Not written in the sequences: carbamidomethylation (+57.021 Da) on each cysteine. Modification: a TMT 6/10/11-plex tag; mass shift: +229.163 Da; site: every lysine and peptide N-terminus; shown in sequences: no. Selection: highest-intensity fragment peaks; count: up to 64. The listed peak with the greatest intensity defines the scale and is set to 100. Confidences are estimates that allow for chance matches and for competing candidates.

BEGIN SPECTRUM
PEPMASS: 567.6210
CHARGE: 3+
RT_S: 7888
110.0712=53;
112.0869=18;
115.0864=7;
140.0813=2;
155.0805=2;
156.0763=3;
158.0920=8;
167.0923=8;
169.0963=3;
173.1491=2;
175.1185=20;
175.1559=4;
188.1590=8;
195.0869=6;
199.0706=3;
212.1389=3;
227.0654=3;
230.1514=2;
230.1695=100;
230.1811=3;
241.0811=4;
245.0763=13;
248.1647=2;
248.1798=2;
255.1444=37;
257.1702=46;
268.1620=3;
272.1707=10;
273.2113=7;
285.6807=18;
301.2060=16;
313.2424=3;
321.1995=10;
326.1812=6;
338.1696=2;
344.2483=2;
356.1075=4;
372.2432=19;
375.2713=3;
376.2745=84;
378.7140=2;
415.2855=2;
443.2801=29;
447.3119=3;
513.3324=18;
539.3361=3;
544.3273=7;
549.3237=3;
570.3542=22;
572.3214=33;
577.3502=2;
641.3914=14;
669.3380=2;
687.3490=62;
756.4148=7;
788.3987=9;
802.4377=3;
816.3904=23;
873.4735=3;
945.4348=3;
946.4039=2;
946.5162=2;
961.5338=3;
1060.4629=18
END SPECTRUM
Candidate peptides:
#1 AAAEDEEDAGHK [confident]
Molecular formula: C65[13C]8H115N17[15N]2O27
Precursor mass error: -0.4 ppm
Explained intensity: 77%
Backbone bonds with an ion: 11 of 11
Protein match: Uncharacterized protein (CHLRE_04g228550v5, A0A2K3DUU5)
Residues: 414-425
Taxon: Chlamydomonas reinhardtii
Precursor neutral mass: 1699.841 Da
Identified fragments:
- y1, 376.2745
- y2, 513.3324
- y2++, 257.1702
- y3, 570.3542
- y3++, 285.6807
- y4, 641.3914
- y4++, 321.1995
- y5, 756.4148
- y5++, 378.7140
- b1, 301.2060
- b2, 372.2432
- b3, 443.2801
- b4, 572.3214
- b5, 687.3490
- b6, 816.3904
- b7, 945.4348
- b8, 1060.4629
- b5-H2O, 669.3380
- a1, 273.2113
- a2, 344.2483
- a3, 415.2855
- a4, 544.3273
- a6, 788.3987
- internal-GH-CO, 167.0923
- internal-GH, 195.0869
- internal-ED-H2O, 227.0654
- internal-ED, 245.0763
- imm. H, 110.0712
- whole tag, 230.1695

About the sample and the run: Organism(s): Chlamydomonas reinhardtii. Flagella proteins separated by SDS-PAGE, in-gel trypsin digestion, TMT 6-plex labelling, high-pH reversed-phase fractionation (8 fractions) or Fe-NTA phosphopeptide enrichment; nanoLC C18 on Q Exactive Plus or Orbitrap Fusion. Sample conditions: method: TMT 6-plex, Q Exactive Plus. The digestion used trypsin. These are HCD spectra.